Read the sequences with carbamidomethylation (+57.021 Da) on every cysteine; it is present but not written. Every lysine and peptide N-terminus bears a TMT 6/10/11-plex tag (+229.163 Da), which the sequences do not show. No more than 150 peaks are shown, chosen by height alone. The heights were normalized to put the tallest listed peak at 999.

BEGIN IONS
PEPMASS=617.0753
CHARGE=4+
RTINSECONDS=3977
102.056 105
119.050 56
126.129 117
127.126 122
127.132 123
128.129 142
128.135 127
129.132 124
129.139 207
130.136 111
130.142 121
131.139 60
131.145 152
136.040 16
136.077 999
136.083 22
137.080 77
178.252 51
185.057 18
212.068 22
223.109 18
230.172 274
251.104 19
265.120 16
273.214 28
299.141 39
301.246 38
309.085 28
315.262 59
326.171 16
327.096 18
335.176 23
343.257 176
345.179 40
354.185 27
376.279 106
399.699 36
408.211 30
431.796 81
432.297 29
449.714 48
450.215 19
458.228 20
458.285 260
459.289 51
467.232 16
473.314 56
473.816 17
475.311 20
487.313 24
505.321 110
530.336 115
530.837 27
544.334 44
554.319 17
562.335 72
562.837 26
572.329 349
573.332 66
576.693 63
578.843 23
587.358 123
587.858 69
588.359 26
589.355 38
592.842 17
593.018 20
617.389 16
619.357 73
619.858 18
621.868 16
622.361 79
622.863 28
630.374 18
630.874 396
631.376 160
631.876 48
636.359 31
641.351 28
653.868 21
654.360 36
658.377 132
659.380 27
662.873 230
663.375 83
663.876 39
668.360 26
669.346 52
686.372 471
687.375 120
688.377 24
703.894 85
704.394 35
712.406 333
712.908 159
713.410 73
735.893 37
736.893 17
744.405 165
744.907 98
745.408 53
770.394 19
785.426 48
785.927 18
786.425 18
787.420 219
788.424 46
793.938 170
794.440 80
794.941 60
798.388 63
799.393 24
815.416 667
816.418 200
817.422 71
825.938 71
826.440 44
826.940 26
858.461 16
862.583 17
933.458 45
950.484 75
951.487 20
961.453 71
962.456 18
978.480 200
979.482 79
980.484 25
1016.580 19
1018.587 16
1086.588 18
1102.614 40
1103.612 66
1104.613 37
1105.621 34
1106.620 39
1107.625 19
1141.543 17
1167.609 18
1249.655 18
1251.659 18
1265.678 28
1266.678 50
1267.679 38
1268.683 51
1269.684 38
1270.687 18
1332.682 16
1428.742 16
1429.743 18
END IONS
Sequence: IDNNEYYSNNM[Oxidation]KEK
Chance of being right: 0.99
Modified residues: oxidation on M11
Chemical formula: C98[13C]12H172N23[15N]3O35S
Calculated monoisotopic mass: 2464.2513 Da
Intensity explained: 83%
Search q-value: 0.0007
Species: Desulfitobacterium hafniense
Residues whose order the peaks leave open: N10-M11
Marked peaks: 102.056 (Imm-E), 126.129 (tag reporter), 127.126 (tag reporter), 127.132 (tag reporter), 128.129 (tag reporter), 128.135 (tag reporter), 129.132 (tag reporter), 129.139 (tag reporter), 130.136 (tag reporter), 130.142 (tag reporter), 131.139 (tag reporter), 131.145 (tag reporter), 136.077 (Imm-Y), 137.080 (Imm-Y+i), 223.109 (internal-YS-CO), 230.172 (cleaved tag), 251.104 (internal-YS), 315.262 (a(1)), 343.257 (b(1)), 376.279 (y(1)), 431.796 (y(3)²⁺), 432.297 (y(3)²⁺+i), 458.285 (b(2)), 459.289 (b(2)+i), 487.313 (y(2)-H2O), 505.321 (y(2)), 530.336 (y(5)-CH4SO²⁺), 530.837 (y(5)-CH4SO²⁺+i), 544.334 (a(3)), 554.319 (b(3)-H2O), 562.335 (y(5)²⁺), 562.837 (y(5)²⁺+i), 572.329 (b(3)), 573.332 (b(3)+i), 587.358 (y(6)-CH4SO²⁺), 587.858 (y(6)-CH4SO²⁺+i), 588.359 (y(6)-CH4SO²⁺+2i), 619.357 (y(6)²⁺), 619.858 (y(6)²⁺+i), 630.874 (y(7)-CH4SO²⁺), 631.376 (y(7)-CH4SO²⁺+i), 631.876 (y(7)-CH4SO²⁺+2i), 653.868 (y(7)-H2O²⁺), 654.360 (y(7)-NH3²⁺), 658.377 (a(4)), 659.380 (a(4)+i), 662.873 (y(7)²⁺), 663.375 (y(7)²⁺+i), 663.876 (y(7)²⁺+2i), 668.360 (b(4)-H2O), 669.346 (b(4)-NH3), 686.372 (b(4)), 687.375 (b(4)+i), 688.377 (b(4)+2i), 712.406 (y(8)-CH4SO²⁺), 712.908 (y(8)-CH4SO²⁺+i), 713.410 (y(8)-CH4SO²⁺+2i), 735.893 (y(8)-NH3²⁺), 744.405 (y(8)²⁺), 744.907 (y(8)²⁺+i), 745.408 (y(8)²⁺+2i), 787.420 (a(5)), 788.424 (a(5)+i), 793.938 (y(9)-CH4SO²⁺), 794.440 (y(9)-CH4SO²⁺+i), 794.941 (y(9)-CH4SO²⁺+2i), 798.388 (b(5)-NH3), 799.393 (b(5)-NH3+i), 815.416 (b(5)), 816.418 (b(5)+i), 817.422 (b(5)+2i), 825.938 (y(9)²⁺), 826.440 (y(9)²⁺+i), 826.940 (y(9)²⁺+2i), 862.583 (y(3)), 950.484 (a(6)), 951.487 (a(6)+i), 961.453 (b(6)-NH3), 962.456 (b(6)-NH3+i), 978.480 (b(6)), 979.482 (b(6)+i), 980.484 (b(6)+2i), 1141.543 (b(7))

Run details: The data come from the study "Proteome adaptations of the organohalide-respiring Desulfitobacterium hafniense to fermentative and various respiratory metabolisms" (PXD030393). The sample derives from Desulfitobacterium hafniense DCB-2. The sample: strain: DCB-2; material: cells; extract: OFF-Gel peptide fraction; fraction: 03. The proteins had been digested by trypsin. Tandem mass spectra were obtained on Orbitrap Fusion Lumos by means of HCD fragmentation.